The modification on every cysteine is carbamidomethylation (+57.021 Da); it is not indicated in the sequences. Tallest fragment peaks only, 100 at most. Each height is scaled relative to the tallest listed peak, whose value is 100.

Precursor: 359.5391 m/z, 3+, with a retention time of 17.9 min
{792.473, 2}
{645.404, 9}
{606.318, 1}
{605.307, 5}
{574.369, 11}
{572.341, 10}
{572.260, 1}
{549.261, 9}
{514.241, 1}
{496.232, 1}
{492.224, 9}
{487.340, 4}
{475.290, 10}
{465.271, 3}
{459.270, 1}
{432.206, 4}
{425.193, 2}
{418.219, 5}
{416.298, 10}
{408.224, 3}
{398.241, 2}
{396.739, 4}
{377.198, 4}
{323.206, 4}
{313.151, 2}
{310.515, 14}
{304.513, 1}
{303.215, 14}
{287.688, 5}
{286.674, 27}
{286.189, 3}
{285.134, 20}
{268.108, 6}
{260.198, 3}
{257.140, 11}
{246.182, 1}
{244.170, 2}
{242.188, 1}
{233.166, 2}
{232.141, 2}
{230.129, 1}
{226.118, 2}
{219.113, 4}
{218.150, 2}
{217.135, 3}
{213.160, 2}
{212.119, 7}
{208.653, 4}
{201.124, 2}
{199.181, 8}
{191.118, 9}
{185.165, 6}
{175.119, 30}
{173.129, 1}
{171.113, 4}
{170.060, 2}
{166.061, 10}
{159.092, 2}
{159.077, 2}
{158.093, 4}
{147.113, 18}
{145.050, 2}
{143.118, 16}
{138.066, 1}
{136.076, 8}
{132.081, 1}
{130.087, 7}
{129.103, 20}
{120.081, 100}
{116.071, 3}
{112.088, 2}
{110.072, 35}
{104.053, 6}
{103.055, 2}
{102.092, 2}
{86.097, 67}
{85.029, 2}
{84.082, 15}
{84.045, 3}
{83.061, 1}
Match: FHFASALKR
Match probability: 99%
Modified residues: none | Chemical formula: C51H77N15O11 | Monoisotopic mass: 1075.5927 Da | Share of listed intensity explained: 61% | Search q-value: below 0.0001 | Neutral mass: 1075.595 Da | Residues the ladder does not order: none
Fragment ions: 175.119 y1; 303.215 y2; 416.298 y3; 208.653 y3++; 487.340 y4; 244.170 y4++; 574.369 y5; 287.688 y5++; 645.404 y6; 323.206 y6++; 792.473 y7; 396.739 y7++; 465.271 y8++; 310.515 y8+++; 285.134 b2; 432.206 b3; 158.093 y1-NH3; 286.189 y2-NH3; 572.260 b5-H2O; 257.140 a2; 159.077 internal-AS; 191.118 internal-FA-CO; 219.113 internal-FA; 242.188 internal-LK; 84.082 imm. K-NH3; 86.097 imm. L/I; 110.072 imm. H; 112.088 imm. R-NH3; 120.081 imm. F

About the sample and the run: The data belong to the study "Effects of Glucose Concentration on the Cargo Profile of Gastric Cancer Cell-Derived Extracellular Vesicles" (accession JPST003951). The sample derives from Mus musculus. Recorded for this sample: strain: GAN-KP gastric cancer cells; material: extracellular vesicles from conditioned medium. The sample was digested using trypsin. For these measurements the instrument was Q Exactive.